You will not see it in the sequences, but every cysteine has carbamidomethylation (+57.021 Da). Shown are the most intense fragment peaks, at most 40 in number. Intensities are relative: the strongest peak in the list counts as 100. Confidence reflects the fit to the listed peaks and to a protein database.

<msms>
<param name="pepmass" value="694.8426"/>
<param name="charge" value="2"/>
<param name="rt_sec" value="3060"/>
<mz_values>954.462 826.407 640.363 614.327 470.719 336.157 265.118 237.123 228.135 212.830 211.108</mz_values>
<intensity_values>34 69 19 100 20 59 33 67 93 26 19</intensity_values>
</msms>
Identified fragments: 228.135 int(AVG), 237.123 a2, 265.118 b2, 336.157 b3, 614.327 y6, 826.407 y8, 954.462 y10
ID: TYAVGAPDPAAAER 0.90
PTMs: none; Formula: C60H93N17O21; Precursor mass error: -1.8 ppm; Neutral mass: 1387.671 Da

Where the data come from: The sample was obtained from Microbacterium sp. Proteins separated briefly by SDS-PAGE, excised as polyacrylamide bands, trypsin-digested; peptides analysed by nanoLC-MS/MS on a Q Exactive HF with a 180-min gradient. The sample: strain: Viu2A. For digestion, trypsin was used. The data come from Q Exactive HF.